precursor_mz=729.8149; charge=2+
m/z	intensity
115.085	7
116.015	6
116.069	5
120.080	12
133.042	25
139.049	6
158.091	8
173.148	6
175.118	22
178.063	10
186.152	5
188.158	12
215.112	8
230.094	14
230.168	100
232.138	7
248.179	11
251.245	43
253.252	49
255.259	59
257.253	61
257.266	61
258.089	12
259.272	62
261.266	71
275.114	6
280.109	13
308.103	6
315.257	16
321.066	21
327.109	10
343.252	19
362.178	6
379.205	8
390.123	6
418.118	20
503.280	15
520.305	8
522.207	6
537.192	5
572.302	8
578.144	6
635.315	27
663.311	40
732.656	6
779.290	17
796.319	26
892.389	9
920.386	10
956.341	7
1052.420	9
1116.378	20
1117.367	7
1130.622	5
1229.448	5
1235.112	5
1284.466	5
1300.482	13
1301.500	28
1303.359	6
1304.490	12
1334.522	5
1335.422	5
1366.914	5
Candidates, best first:
1. [TMT6plex]-IC[Carbamidomethyl]C[Carbamidomethyl]PC[Carbamidomethyl]C[Carbamidomethyl]FGR (99%)
Calculated mass: 1457.6239 Da | Error: -5.9 ppm | Intensity explained: 38% | Source protein: Phosphatidylinositol 4-kinase type 2 (MGAL_10B006427, A0A8B6FSX9) | Order not shown by the fragments: P4-C5
Ion assignments:
immonium F 120.080
immonium C(cam) 133.042
y1-NH3 158.091
y1 175.118
y2-NH3 215.112
cleaved tag 230.168
y2 232.138
a1 315.257
b1 343.252
y3-NH3 362.178
y3 379.205
int C[Carbamidomethyl]C[Carbamidomethyl]P 418.118
b2 503.280
y4-NH3 522.207
int C[Carbamidomethyl]C[Carbamidomethyl]PC[Carbamidomethyl] 578.144
a3 635.315
b3 663.311
y6-NH3 779.290
y6 796.319
b5 920.386
y7 956.341
y8 1116.378

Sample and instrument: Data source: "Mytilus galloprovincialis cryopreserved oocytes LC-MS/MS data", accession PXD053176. Sample from Mytilus galloprovincialis. Experimental condition: material: oocytes; multiplexed conditions: seawater control, DMSO 1.5 M, ethylene glycol 1.5 M, each cryoprotectant with flash freezing or monitored slow freezing; fraction: 7. Protease: trypsin. The instrument in this experiment was LTQ Orbitrap Elite.